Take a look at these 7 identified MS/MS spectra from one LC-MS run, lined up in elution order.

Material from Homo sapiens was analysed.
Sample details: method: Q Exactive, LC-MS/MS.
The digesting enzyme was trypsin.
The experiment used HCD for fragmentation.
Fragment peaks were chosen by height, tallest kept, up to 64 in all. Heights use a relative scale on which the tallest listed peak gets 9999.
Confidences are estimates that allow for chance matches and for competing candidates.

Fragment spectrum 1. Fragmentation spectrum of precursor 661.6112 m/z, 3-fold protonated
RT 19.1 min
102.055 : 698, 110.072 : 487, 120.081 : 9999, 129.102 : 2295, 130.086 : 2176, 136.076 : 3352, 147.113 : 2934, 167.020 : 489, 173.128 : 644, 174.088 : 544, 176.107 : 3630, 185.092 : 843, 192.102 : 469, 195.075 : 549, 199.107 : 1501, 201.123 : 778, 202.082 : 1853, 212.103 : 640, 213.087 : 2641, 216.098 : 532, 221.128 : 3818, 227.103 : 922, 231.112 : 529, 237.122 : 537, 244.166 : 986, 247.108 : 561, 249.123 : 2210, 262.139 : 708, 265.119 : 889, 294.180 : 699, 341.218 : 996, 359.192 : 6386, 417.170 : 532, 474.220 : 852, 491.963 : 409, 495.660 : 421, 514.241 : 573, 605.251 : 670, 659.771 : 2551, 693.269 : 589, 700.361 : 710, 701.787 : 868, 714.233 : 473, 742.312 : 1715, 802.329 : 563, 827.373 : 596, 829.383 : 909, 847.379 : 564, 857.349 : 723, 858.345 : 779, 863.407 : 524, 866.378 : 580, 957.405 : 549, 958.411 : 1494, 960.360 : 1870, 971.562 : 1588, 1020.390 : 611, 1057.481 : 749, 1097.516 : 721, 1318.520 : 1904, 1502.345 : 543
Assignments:
147.113: y1+
262.139: y2+
359.192: y3+
474.220: y4+
605.251: y5+
742.312: y6+
857.349: y7+
1020.390: y8+
1318.520: y11+
659.771: y11++
249.123: b2+
129.102: y1-H2O+
130.086: y1-NH3+
701.787: y12-NH3++
802.329: y14-NH3++
231.112: b2-H2O+
221.128: a2+
174.088: internal NS-CO
185.092: internal DP-CO
199.107: internal TP
202.082: internal NS
212.103: internal PN
213.087: internal DP
216.098: internal TN
417.170: internal TNSN
110.072: imm H
120.081: imm F
136.076: imm Y
858.345: y7+ 13C
Interpretation: FTNSNTPNSYN(+0.98)HMDPDK
Posterior probability: 98%
Close rivals: none
Calculated mass: 1981.8112 Da; Matched intensity: 67%; Bonds covered: 10 of 16; Protein's organism: Homo sapiens

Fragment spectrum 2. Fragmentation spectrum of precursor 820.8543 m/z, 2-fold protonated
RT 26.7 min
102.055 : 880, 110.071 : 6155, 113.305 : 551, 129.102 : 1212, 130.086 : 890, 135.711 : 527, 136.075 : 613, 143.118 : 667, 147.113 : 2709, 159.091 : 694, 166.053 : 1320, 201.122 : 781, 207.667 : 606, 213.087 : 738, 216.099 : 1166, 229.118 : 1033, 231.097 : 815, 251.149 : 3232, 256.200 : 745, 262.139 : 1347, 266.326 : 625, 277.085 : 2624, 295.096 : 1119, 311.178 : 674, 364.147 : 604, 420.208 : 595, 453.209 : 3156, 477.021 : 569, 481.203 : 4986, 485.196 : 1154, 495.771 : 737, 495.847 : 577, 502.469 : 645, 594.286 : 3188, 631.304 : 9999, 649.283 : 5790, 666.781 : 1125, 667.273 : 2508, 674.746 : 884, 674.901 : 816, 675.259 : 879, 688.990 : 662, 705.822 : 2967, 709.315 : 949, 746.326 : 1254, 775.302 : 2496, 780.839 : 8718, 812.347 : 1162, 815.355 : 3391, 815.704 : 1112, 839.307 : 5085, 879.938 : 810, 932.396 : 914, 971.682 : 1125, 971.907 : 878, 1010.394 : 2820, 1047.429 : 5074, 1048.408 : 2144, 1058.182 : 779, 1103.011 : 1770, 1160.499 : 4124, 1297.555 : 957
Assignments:
147.113: y1+
262.139: y2+
420.208: y4+
631.304: y6+
746.326: y7+
932.396: y9+
1047.429: y10+
1160.499: y11+
1297.555: y12+
649.283: y12++
705.822: y13++
481.203: b4+
594.286: b5+
709.315: b6+
1010.394: b9+
129.102: y1-H2O+
130.086: y1-NH3+
453.209: a4+
812.347: precursor-NH3++
201.122: internal DI-CO
213.087: internal DP
229.118: internal DI
251.149: internal IH
485.196: internal PNSAD
110.071: imm H
Interpretation: N(+0.98)DIHLDADDPNSADK
Posterior probability: 99%
Close rivals: none
Calculated mass: 1639.6962 Da; Matched intensity: 56%; Bonds covered: 10 of 14; Protein's organism: Homo sapiens

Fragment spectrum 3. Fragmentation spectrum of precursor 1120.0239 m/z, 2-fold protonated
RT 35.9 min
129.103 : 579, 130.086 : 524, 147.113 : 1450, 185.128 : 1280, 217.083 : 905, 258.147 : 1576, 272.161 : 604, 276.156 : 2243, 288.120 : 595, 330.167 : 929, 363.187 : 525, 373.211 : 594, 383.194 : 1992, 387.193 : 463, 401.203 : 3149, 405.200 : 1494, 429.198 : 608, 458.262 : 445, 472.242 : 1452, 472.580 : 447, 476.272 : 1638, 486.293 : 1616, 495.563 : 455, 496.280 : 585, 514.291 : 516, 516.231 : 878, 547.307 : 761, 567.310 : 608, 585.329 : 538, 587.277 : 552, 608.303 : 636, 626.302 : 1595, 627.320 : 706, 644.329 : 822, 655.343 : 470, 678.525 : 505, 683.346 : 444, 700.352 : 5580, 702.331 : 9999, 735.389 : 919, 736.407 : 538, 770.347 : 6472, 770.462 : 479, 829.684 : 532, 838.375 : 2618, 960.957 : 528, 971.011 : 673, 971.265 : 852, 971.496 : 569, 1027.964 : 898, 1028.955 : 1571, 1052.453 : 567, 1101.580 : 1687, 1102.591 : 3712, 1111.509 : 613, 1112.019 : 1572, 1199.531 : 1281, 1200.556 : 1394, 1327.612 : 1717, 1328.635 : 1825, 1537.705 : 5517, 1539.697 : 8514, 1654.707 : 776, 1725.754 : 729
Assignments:
147.113: y1+
276.156: y2+
405.200: y3+
702.331: y6+
1327.612: y11+
1539.697: y13+
770.347: y13++
1654.707: y14+
1725.754: y15+
1027.964: y18++
185.128: b2+
272.161: b3+
401.203: b4+
514.291: b5+
585.329: b6+
700.352: b7+
1537.705: b14+
129.103: y1-H2O+
130.086: y1-NH3+
258.147: y2-H2O+
387.193: y3-H2O+
516.231: y4-H2O+
587.277: y5-H2O+
383.194: b4-H2O+
496.280: b5-H2O+
567.310: b6-H2O+
373.211: a4+
486.293: a5+
1111.509: precursor-NH3++
217.083: internal SE
288.120: internal ASE
330.167: internal SEL
429.198: internal ELAD
1112.019: precursor-NH3++ 13C
Interpretation: LASELADPDQPREDPAEEEK
Posterior probability: 99%
Close rivals: none
Calculated mass: 2238.0288 Da; Matched intensity: 69%; Bonds covered: 11 of 19; Protein's organism: Homo sapiens

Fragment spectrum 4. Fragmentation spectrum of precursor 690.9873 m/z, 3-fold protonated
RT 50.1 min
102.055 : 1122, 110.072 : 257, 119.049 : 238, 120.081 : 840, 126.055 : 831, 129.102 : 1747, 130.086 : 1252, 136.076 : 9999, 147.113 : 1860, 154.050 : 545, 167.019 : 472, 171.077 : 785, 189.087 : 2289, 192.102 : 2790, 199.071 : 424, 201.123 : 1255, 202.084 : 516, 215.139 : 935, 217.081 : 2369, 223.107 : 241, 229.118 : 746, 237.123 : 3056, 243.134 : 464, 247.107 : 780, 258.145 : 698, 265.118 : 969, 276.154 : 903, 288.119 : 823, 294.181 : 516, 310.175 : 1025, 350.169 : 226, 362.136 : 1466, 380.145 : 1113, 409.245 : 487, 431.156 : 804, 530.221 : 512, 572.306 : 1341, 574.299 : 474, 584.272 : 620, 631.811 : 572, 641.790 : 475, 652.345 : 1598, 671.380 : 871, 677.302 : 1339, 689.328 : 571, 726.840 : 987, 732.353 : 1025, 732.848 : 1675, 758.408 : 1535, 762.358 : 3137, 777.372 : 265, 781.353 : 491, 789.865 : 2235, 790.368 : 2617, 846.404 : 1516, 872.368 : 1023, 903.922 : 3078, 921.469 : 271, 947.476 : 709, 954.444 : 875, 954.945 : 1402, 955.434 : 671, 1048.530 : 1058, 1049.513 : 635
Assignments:
147.113: y1+
276.154: y2+
777.372: y6+
947.476: y8+
1048.530: y9+
574.299: y10++
631.811: y11++
689.328: y12++
732.848: y13++
789.865: y14++
846.404: y15++
903.922: y16++
954.444: y17++
265.118: b2+
380.145: b3+
790.368: b14++
129.102: y1-H2O+
130.086: y1-NH3+
258.145: y2-H2O+
247.107: b2-H2O+
362.136: b3-H2O+
781.353: b14-H2O++
237.123: a2+
189.087: internal TD-CO
199.071: internal TD-H2O
201.123: internal VT
217.081: internal TD
229.118: internal DL
102.055: imm E
136.076: imm Y
954.945: y17++ 13C
Interpretation: YTDLNSN(+0.98)DVTGLRESEEK
Posterior probability: 85%
Close rivals: YTDLN(+0.98)SNDVTGLRESEEK, 15%
The doubt is over which residue is modified.
Calculated mass: 2069.9389 Da; Matched intensity: 63%; Bonds covered: 14 of 17; Protein's organism: Homo sapiens

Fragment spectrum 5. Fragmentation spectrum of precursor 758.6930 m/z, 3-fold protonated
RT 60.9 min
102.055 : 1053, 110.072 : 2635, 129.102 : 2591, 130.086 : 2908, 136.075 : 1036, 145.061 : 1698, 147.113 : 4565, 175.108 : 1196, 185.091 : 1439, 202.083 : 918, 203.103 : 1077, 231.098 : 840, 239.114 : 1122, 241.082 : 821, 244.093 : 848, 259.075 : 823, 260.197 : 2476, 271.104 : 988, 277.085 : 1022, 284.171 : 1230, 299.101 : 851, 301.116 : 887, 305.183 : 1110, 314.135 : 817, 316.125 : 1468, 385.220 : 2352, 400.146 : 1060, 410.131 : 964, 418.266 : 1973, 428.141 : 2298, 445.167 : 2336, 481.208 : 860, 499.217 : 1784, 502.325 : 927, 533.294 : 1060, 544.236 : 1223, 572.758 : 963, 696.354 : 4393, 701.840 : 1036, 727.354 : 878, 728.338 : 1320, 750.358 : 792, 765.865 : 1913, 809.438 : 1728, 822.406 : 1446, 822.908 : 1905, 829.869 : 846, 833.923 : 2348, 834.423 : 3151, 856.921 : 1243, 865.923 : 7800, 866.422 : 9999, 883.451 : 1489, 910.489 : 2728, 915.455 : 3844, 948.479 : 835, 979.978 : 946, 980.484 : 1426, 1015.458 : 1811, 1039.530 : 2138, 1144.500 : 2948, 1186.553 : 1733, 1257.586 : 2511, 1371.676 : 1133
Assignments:
147.113: y1+
284.171: y2+
385.220: y3+
765.865: y13++
822.406: y14++
865.923: y15++
915.455: y16++
979.978: y17++
145.061: b2+
202.083: b3+
316.125: b4+
445.167: b5+
544.236: b6+
129.102: y1-H2O+
130.086: y1-NH3+
833.923: y15-CH4SO++
856.921: y15-H2O++
299.101: b4-NH3+
428.141: b5-NH3+
301.116: internal GNE
102.055: imm E
110.072: imm H
822.908: y14++ 13C
834.423: y15-CH4SO++ 13C
866.422: y15++ 13C
980.484: y17++ 13C
Interpretation: SGGNEVSIEERLGAM(+15.99)DIDTHK
Posterior probability: 99%
Close rivals: none
Calculated mass: 2273.0594 Da; Matched intensity: 55%; Bonds covered: 10 of 20; Protein's organism: Homo sapiens

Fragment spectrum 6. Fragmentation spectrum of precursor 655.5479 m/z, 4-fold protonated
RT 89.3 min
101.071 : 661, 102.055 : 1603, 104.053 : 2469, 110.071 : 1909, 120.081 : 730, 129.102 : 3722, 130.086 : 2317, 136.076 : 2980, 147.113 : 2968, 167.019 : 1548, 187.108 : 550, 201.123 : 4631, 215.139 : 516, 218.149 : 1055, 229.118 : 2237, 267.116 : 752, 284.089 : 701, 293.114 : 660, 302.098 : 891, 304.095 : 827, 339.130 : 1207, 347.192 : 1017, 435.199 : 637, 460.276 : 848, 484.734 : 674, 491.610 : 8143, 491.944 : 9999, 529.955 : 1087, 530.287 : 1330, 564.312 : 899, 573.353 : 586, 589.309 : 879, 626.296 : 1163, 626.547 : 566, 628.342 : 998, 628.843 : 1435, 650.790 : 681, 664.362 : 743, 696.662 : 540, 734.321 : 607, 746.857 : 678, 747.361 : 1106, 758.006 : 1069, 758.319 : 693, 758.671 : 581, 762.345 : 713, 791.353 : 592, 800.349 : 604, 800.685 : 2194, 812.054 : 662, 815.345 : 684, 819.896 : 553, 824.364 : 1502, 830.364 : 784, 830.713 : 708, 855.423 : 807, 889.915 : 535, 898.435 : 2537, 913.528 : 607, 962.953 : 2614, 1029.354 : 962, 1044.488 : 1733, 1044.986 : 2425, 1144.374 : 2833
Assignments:
147.113: y1+
347.192: y3+
460.276: y4+
898.435: y15++
962.953: y16++
1044.488: y17++
696.662: y17+++
229.118: b2+
129.102: y1-H2O+
130.086: y1-NH3+
889.915: y15-NH3++
201.123: a2+
284.089: internal EGD-H2O
302.098: internal EGD
304.095: internal GDM
102.055: imm E
104.053: imm M
110.071: imm H
136.076: imm Y
1044.986: y17++ 13C
Interpretation: VEGDMYESANSRDEYYHLLAEK
Posterior probability: 90%
Close rivals: none
Calculated mass: 2618.1595 Da; Matched intensity: 41%; Bonds covered: 7 of 21; Protein's organism: Homo sapiens

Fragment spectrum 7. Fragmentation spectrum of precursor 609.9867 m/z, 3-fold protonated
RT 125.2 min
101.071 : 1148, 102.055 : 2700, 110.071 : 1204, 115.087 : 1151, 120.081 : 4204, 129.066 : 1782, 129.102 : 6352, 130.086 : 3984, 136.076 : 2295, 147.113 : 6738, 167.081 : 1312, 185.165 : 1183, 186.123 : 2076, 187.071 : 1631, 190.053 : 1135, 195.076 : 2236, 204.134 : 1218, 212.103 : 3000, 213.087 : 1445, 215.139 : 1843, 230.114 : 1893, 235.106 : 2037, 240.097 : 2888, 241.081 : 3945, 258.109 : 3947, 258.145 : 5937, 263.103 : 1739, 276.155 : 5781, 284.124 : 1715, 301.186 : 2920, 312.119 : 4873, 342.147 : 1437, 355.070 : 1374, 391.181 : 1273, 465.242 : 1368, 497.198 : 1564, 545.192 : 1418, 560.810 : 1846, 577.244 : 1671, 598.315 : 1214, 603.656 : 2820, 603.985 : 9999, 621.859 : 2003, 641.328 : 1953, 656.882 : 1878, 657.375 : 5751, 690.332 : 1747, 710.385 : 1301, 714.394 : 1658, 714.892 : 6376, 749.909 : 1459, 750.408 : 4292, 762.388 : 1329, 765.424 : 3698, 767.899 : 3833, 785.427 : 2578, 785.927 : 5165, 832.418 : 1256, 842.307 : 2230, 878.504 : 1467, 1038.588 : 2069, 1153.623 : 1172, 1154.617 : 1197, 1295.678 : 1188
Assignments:
147.113: y1+
276.155: y2+
391.181: y3+
577.244: y5+
690.332: y6+
621.859: y11++
657.375: y12++
714.892: y13++
750.408: y14++
785.927: y15++
258.109: b2+
129.102: y1-H2O+
130.086: y1-NH3+
258.145: y2-H2O+
240.097: b2-H2O+
241.081: b2-NH3+
312.119: b3-NH3+
497.198: b5-H2O+
560.810: b11-H2O++
710.385: b14-H2O++
767.899: b15-H2O++
832.418: b16-H2O++
101.071: a1+
230.114: a2+
603.985: precursor-H2O+++
187.071: internal AD
102.055: imm E
Interpretation: QEAADAALRVLIGEN(+0.98)EK
Posterior probability: 99%
Close rivals: none
Calculated mass: 1826.9374 Da; Matched intensity: 59%; Bonds covered: 10 of 16; Protein's organism: Homo sapiens